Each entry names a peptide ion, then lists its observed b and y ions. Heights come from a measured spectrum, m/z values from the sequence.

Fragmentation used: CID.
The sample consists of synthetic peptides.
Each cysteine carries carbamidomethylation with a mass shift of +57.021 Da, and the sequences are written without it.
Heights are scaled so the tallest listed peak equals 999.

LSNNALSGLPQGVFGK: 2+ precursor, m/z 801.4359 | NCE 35
315.166|2[b3] 351.203|179[y3] 423.248|5[y8 2+] 429.209|21[b4] 450.271|15[y4] 451.758|4[y9 2+]
495.274|7[y10 2+] 500.246|90[b5] 507.293|62[y5] 587.335|10[y12 2+] 613.330|76[b6] 635.351|16[y6]
644.356|15[y13 2+] 700.362|42[b7] 701.378|48[y14 2+] 732.404|999[y7] 744.894|28[y15 2+] 757.384|89[b8]
845.488|97[y8] 870.468|219[b9] 902.509|424[y9] 967.521|7[b10] 989.541|665[y10] 1095.579|32[b11]
1102.625|334[y11] 1152.601|16[b12] 1173.663|62[y12] 1251.669|165[b13] 1287.706|20[y13] 1398.738|63[b14]
1401.749|5[y14] 1455.759|16[b15] 1488.781|1[y15]

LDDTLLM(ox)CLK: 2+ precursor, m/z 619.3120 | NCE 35
229.118|64[b2] 260.197|20[y2] 340.677|4[y5 2+] 344.145|103[b3] 397.219|14[y6 2+] 420.228|220[y3]
445.193|181[b4] 447.743|12[y7 2+] 505.256|103[y8 2+] 558.277|378[b5] 562.770|40[y9 2+] 567.263|565[y4]
671.361|175[b6] 680.347|999[y5] 793.431|337[y6] 818.396|110[b7] 894.479|174[y7] 978.427|32[b8]
1009.506|311[y8] 1091.511|198[b9] 1124.533|78[y9]

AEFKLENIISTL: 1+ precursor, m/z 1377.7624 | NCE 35
476.250|39[b4] 589.334|115[b5] 718.377|297[b6] 789.435|16[y7] 832.420|94[b7] 902.519|50[y8]
945.504|606[b8] 1030.614|151[y9] 1058.588|999[b9] 1145.620|337[b10] 1177.683|315[y10] 1246.668|929[b11]

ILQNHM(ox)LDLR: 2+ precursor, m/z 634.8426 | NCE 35
227.175|43[b2] 288.203|999[y2] 332.178|9[y5 2+] 355.234|27[b3] 377.189|136[b6 2+] 400.708|22[y6 2+]
403.230|149[y3] 457.729|15[y7 2+] 469.277|25[b4] 491.245|14[b8 2+] 516.314|65[y4] 521.759|144[y8 2+]
578.301|255[y9 2+] 606.336|199[b5] 663.349|81[y5] 753.371|44[b6] 800.408|89[y6] 866.455|36[b7]
914.451|154[y7] 981.482|865[b8] 1042.510|90[y8] 1094.566|49[b9]

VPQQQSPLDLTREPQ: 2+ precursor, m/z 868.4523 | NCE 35
244.129|25[y2] 325.187|16[b3] 373.172|18[y3] 453.246|64[b4] 486.261|4[y8 2+] 529.273|217[y4]
534.788|17[y9 2+] 578.304|3[y10 2+] 581.304|155[b5] 630.321|289[y5] 642.333|1[y11 2+] 668.336|158[b6]
682.370|55[b12 2+] 706.362|19[y12 2+] 743.405|531[y6] 746.891|460[b13 2+] 765.389|11[b7] 770.392|100[y13 2+]
795.418|187[b14 2+] 818.918|999[y14 2+] 858.432|125[y7] 878.473|33[b8] 971.516|30[y8] 993.500|350[b9]
1068.568|839[y9] 1106.584|98[b10] 1155.600|656[y10] 1207.632|58[b11] 1283.659|158[y11] 1363.733|117[b12]
1411.718|113[y12] 1492.775|444[b13] 1539.776|56[y13] 1589.828|1[b14] 1636.829|2[y14]

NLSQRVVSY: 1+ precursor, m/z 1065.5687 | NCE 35
315.166|11[b3] 368.182|15[y3] 443.225|56[b4] 467.250|3[y4] 599.326|612[b5] 623.351|132[y5]
698.394|209[b6] 751.410|204[y6] 797.463|245[b7] 838.442|175[y7] 884.495|999[b8] 951.526|122[y8]

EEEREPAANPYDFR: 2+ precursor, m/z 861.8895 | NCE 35
259.092|2[b2] 322.187|817[y2] 388.135|2[b3] 421.188|2[b7 2+] 437.214|15[y3] 441.709|1[y7 2+]
477.227|2[y8 2+] 513.728|3[b9 2+] 525.754|4[y9 2+] 544.236|59[b4] 562.254|7[b10 2+] 600.278|6[y4]
668.326|268[y11 2+] 673.279|116[b5] 697.330|101[y5] 701.299|1[b12 2+] 732.847|900[y12 2+] 770.332|6[b6]
774.834|4[b13 2+] 797.368|235[y13 2+] 811.373|55[y6] 841.369|31[b7] 882.410|34[y7] 912.406|36[b8]
953.448|16[y8] 1026.449|113[b9] 1050.500|306[y9] 1123.501|2[b10] 1179.543|75[y10] 1286.565|27[b11]
1335.644|1[y11] 1401.592|999[b12] 1464.687|1[y12] 1548.660|24[b13]

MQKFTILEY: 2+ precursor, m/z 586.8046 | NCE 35
182.081|227[y1] 260.106|202[b2] 311.124|180[y2] 318.662|10[b5 2+] 375.204|19[b6 2+] 388.201|118[b3]
424.208|189[y3] 431.746|132[b7 2+] 457.255|40[y7 2+] 496.268|999[b8 2+] 521.284|28[y8 2+] 535.270|94[b4]
537.292|96[y4] 636.317|119[b5] 638.340|51[y5] 749.401|414[b6] 785.408|159[y6] 862.486|595[b7]
913.503|433[y7] 991.528|500[b8] 1041.562|91[y8]

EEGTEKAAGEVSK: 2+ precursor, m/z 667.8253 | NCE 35
234.145|240[y2] 259.092|37[b2] 316.114|7[b3] 333.213|284[y3] 373.172|13[b7 2+] 395.227|34[y8 2+]
417.162|46[b4] 459.748|24[y9 2+] 462.256|26[y4] 501.722|43[b10 2+] 510.272|422[y10 2+] 519.277|406[y5]
538.783|999[y11 2+] 546.204|59[b5] 590.314|475[y6] 594.773|145[b12 2+] 603.304|782[y12 2+] 661.352|656[y7]
745.336|95[b7] 789.446|443[y8] 816.373|147[b8] 873.395|32[b9] 918.489|216[y9] 1002.437|309[b10]
1019.537|40[y10] 1076.558|195[y11] 1101.506|374[b11] 1188.538|137[b12]

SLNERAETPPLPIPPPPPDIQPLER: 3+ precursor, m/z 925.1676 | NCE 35
304.162|2[y2] 315.166|1[b3] 336.177|1[b6 2+] 378.224|1[y6 2+] 417.246|2[y3] 444.209|2[b4]
451.222|2[b8 2+] 484.264|11[y8 2+] 499.749|2[b9 2+] 514.298|9[y4] 532.790|59[y9 2+] 548.275|5[b10 2+]
581.317|282[y10 2+] 600.310|3[b5] 604.817|48[b11 2+] 629.843|89[y11 2+] 642.357|10[y5] 653.344|66[b12 2+]
671.347|4[b6] 678.370|999[y12 2+] 709.886|165[b13 2+] 734.912|6[y13 2+] 755.441|34[y6] 758.412|44[b14 2+]
783.438|78[y14 2+] 800.390|13[b7] 806.938|12[b15 2+] 839.980|7[y15 2+] 855.465|13[b16 2+] 870.468|8[y7]
888.506|8[y16 2+] 901.437|100[b8] 903.991|27[b17 2+] 937.033|127[y17 2+] 952.517|4[b18 2+] 967.521|27[y8]
987.557|16[y18 2+] 998.490|3[b9] 1064.573|22[y9] 1066.573|11[b20 2+] 1087.596|6[y20 2+] 1095.543|5[b10]
1130.602|11[b21 2+] 1161.626|60[y10] 1165.647|5[y21 2+] 1179.129|4[b22 2+] 1208.627|105[b11] 1235.671|4[b23 2+]
1258.679|52[y11] 1305.680|4[b12] 1355.732|154[y12] 1418.764|570[b13] 1468.816|4[y13] 1515.817|6[b14]
1565.869|6[y14] 1612.869|1[b15] 1678.953|1[y15] 1709.922|1[b16]

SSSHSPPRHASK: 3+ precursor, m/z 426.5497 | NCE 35
147.113|41[y1] 175.071|31[b2] 234.145|19[y2] 262.103|12[b3] 348.201|999[y6 2+] 396.727|423[y7 2+]
399.162|168[b4] 418.704|102[b8 2+] 440.243|188[y8 2+] 486.194|28[b5] 487.234|92[b9 2+] 508.773|170[y9 2+]
552.289|523[y10 2+] 566.268|554[b11 2+] 583.247|30[b6] 792.448|33[y7] 836.401|14[b8] 879.480|43[y8]

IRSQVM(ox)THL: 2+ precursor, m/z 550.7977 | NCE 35
243.145|11[b4 2+] 259.126|2[y4 2+] 269.161|138[y2] 270.192|47[b2] 357.224|12[b3] 366.197|11[b6 2+]
370.208|108[y3] 416.205|1[y7 2+] 485.250|999[b8 2+] 485.283|999[b4] 494.256|780[y8 2+] 517.244|94[y4]
584.352|149[b5] 616.312|28[y5] 731.387|198[b6] 744.371|11[y6] 831.403|88[y7] 832.435|257[b7]
969.493|23[b8] 987.504|1[y8]